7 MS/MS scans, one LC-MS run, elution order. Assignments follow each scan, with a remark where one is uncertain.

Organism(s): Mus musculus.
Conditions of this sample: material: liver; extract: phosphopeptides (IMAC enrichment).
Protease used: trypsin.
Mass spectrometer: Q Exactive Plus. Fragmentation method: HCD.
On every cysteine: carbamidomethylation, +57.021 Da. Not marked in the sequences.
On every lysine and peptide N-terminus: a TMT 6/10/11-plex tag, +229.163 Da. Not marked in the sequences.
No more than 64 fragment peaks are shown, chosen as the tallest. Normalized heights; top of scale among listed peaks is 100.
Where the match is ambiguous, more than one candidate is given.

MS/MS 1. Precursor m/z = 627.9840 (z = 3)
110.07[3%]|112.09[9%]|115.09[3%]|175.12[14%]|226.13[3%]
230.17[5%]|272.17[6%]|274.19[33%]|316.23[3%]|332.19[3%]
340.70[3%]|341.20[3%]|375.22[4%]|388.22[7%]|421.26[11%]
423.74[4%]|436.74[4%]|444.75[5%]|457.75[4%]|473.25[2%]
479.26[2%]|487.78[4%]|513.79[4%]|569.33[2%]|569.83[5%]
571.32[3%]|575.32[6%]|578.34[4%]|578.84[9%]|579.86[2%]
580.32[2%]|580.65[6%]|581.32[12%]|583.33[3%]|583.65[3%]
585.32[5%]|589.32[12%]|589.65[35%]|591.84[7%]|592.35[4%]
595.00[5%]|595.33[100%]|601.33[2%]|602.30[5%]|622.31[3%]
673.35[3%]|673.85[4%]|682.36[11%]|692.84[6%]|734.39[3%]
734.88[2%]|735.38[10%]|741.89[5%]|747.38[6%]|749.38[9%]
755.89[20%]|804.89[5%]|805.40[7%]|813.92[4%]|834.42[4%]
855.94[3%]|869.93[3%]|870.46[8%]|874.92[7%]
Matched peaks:
  175.12 y1 +R
  274.19 y2 +V
  571.32 y5 +PAE
  870.46 y8 +PTT
  513.79 y9^2 +R
  591.84 y10^2 +R
  804.89 b12^2
  583.33 y10-17^2
  734.39 y13-98^2
  473.25 b3-98
  602.30 b4-98
  457.75 b6-98^2
  755.89 b12-98^2
  595.33 precursor-98^3
  622.31 precursor-17^3
  112.09 R-17 immonium
  230.17 cleaved tag
Best match: SS(ph)SERRPTTPAEVR (uncertain, 45%); alternatively SSS(ph)ERRPTTPAEVR (outside chance, 30%); alternatively S(ph)SSERRPTTPAEVR (outside chance, 20%)
The peaks do not settle the modification site.
Measured neutral mass: 1880.930 Da

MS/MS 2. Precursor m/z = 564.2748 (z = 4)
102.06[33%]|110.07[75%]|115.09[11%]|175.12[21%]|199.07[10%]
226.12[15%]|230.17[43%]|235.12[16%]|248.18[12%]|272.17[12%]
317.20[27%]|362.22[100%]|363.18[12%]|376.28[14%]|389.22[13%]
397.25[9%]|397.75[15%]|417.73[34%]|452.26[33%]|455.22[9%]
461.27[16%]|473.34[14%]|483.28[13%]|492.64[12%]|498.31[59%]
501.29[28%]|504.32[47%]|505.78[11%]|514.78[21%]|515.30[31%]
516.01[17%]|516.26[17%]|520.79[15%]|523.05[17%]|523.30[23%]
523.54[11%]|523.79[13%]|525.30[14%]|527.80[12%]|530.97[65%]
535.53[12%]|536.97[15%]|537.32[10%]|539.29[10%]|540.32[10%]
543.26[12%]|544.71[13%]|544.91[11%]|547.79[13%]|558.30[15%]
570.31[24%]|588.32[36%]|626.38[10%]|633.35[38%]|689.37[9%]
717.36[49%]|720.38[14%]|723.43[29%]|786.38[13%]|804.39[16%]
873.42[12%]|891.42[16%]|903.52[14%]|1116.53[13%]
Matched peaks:
  175.12 y1 +R
  272.17 y2 +P
  626.38 y5 +PTR
  723.43 y6 +P
  362.22 y6^2
  455.22 y11^3
  317.20 b1 +S
  501.29 b3 +PS
  588.32 b4 +S
  717.36 b5 +E
  804.39 b6 +S
  891.42 b7 +S
  1116.53 b9 +PQ
  903.52 y8-98
  452.26 y8-98^2
  520.79 y9-98^2
  633.35 y11-98^2
  720.38 y13-98^2
  483.28 b3-18
  570.31 b4-18
  786.38 b6-18
  873.42 b7-18
  689.37 a5
  226.12 internal PQ
  235.12 internal HP
  363.18 internal PQH
  102.06 E immonium
  110.07 H immonium
  230.17 cleaved tag
Best match: SPSSESSPQHPT(ph)PPTRPR (secure, 99%)
Elemental formula: C89[13C]4H150N28[15N]O34P
Cleavages seen: 11 of 17
Measured neutral mass: 2253.070 Da

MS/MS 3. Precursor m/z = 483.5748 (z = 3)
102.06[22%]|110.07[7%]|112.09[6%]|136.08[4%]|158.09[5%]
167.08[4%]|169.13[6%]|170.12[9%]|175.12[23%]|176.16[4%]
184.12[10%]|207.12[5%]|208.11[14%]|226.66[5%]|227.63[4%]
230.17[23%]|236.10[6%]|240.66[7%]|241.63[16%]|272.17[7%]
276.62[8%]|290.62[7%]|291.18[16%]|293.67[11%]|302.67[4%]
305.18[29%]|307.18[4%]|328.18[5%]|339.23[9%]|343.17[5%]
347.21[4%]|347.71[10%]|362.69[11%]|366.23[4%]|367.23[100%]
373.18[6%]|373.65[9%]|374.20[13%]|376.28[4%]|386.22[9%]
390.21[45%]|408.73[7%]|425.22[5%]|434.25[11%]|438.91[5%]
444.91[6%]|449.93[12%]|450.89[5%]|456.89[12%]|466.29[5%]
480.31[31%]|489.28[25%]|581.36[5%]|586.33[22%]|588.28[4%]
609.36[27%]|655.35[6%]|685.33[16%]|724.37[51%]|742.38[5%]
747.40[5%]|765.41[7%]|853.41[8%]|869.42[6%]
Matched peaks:
  175.12 y1 +R
  390.21 y3 +SQ
  489.28 y4 +V
  586.33 y5 +P
  293.67 y5^2
  367.23 b1 +H
  184.12 b1^2
  480.31 b2 +L
  240.66 b2^2
  609.36 b3 +E
  305.18 b3^2
  158.09 y1-17
  373.18 y3-17
  655.35 y6-98
  328.18 y6-98^2
  742.38 y7-98
  765.41 b5-98
  339.23 a1
  581.36 a3
  102.06 E immonium
  110.07 H immonium
  112.09 R-17 immonium
  230.17 cleaved tag
Best match: HLESS(ph)PVSQR (probable, 95%)
Elemental formula: C55[13C]4H99N17[15N]O22P
Cleavages seen: 7 of 9
Measured neutral mass: 1447.703 Da

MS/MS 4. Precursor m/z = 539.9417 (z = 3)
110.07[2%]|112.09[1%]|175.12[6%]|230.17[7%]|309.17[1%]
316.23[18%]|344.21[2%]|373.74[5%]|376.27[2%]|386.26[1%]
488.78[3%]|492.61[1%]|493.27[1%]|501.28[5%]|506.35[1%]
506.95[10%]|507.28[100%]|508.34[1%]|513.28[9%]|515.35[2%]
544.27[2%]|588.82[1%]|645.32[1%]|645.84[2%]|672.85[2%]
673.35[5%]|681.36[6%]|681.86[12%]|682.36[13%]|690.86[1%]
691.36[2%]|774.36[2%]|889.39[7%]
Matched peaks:
  175.12 y1 +R
  316.23 y3^2 +VK
  373.74 y4^2 +D
  488.78 y6^2 +TE
  344.21 b1 +N
  515.35 y2-17
  588.82 y8-98^2
  544.27 b3-98
  645.32 b4-98
  774.36 b5-98
  889.39 b6-98
  507.28 precursor-98^3
  112.09 R-17 immonium
  230.17 cleaved tag
Best match: NMS(ph)TEDVKR (secure, 98%)
Elemental formula: C58[13C]8H115N16[15N]2O24PS
Cleavages seen: 5 of 8
Measured neutral mass: 1616.803 Da

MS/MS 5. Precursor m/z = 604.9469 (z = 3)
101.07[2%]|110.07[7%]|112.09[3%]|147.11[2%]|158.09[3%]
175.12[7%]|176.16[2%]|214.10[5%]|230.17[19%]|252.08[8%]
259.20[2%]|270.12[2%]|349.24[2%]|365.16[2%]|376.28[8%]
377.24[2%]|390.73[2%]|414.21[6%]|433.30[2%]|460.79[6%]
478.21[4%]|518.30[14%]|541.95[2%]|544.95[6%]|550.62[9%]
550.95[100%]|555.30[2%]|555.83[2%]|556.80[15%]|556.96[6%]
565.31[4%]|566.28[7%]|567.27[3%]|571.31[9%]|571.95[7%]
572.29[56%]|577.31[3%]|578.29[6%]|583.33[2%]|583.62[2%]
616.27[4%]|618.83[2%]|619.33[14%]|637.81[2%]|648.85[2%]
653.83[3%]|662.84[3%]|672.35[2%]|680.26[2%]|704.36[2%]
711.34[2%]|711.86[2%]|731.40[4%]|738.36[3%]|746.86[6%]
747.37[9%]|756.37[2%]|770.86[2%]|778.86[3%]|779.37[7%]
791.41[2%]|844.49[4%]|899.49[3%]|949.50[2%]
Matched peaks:
  175.12 y1 +R
  377.24 b1 +F
  460.79 b4^2 +AKD
  518.30 b5^2 +D
  619.33 b7^2 +SD
  662.84 b8^2 +S
  158.09 y1-17
  478.21 y4-98
  680.26 y6-98
  653.83 b8-18^2
  349.24 a1
  572.29 precursor-98^3
  583.62 precursor-64^3
  112.09 R-17 immonium
  230.17 cleaved tag
Best match: FAKDDSDSM(ox)S(ph)R (favoured, 65%); alternatively FAKDDSDS(ph)M(ox)SR (outside chance, 30%)
The peaks do not settle the modification site.
Measured neutral mass: 1811.819 Da

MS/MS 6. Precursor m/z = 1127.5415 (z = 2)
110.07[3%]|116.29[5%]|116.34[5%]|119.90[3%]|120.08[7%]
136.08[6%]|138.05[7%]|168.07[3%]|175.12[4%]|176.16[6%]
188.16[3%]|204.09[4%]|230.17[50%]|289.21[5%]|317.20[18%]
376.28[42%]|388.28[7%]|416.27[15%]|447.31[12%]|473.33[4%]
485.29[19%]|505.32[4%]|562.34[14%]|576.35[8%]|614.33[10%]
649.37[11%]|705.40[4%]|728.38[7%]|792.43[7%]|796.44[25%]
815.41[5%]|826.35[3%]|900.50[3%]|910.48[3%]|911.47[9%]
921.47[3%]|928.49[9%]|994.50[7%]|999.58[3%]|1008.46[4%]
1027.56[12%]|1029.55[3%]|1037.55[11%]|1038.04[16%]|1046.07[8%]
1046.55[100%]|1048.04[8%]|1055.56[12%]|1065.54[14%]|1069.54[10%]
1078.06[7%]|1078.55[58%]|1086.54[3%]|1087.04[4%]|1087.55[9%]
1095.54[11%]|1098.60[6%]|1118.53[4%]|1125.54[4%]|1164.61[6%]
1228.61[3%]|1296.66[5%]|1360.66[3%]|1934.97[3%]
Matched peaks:
  376.28 y1 +K
  505.32 y2 +E
  562.34 y3 +G
  649.37 y4 +S
  796.44 y5 +F
  911.47 y6 +D
  1228.61 y9 +VAM(ox)
  317.20 b1 +S
  416.27 b2 +V
  826.35 b5 +S(ph)EN
  1125.54 b8 +SLV
  994.50 y7-64
  1065.54 y8-64
  1164.61 y9-64
  485.29 b3-98
  614.33 b4-98
  728.38 b5-98
  815.41 b6-98
  928.49 b7-98
  1008.46 b7-18
  1027.56 b8-98
  1098.60 b9-98
  1360.66 b11-98
  289.21 a1
  388.28 a2
  1078.55 precursor-98^2
  1095.54 precursor-64^2
  1118.53 precursor-18^2
  120.08 F immonium
  230.17 cleaved tag
Best match: SVS(ph)ENSLVAM(ox)DFSGEK (secure, 99%)
Elemental formula: C87[13C]8H155N20[15N]2O36PS
Cleavages seen: 11 of 15
Measured neutral mass: 2253.068 Da

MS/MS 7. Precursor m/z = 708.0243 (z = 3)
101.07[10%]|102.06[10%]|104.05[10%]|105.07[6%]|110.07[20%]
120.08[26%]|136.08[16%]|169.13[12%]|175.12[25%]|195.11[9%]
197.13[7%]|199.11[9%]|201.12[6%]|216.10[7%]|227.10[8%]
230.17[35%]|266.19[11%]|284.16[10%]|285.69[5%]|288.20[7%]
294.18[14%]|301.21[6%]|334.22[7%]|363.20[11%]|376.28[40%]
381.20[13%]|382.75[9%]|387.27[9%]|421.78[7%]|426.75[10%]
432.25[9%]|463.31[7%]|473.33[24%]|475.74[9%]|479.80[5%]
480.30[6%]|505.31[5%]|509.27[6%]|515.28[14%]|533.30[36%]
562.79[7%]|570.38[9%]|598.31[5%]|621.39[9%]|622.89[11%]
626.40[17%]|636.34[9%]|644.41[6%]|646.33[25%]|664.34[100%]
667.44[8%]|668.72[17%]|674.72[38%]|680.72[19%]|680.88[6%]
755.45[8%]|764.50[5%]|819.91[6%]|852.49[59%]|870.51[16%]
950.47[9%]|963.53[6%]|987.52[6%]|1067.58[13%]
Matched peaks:
  175.12 y1 +R
  288.20 y2 +L
  387.27 y3 +V
  950.47 y8
  475.74 y8^2
  301.21 b1 +A
  432.25 b2 +M
  533.30 b3 +T
  664.34 b4 +M
  626.40 y6-98
  755.45 y7-98
  852.49 y8-98
  426.75 y8-98^2
  1067.58 y10-98
  680.88 y13-98^2
  515.28 b3-18
  646.33 b4-18
  636.34 a4
  169.13 internal PV-28
  195.11 internal PP
  197.13 internal PV
  199.11 internal PE-28
  216.10 internal SQ
  227.10 internal PE
  284.16 internal PVS
  294.18 internal PPV
  509.27 internal PPVSQ
  101.07 Q immonium
  102.06 E immonium
  104.05 M immonium
  230.17 cleaved tag
Best match: AMTMPPVSQPEGS(ph)IVLR (secure, 98%)
Elemental formula: C86[13C]4H154N22[15N]O29PS2
Cleavages seen: 8 of 16
Measured neutral mass: 2121.051 Da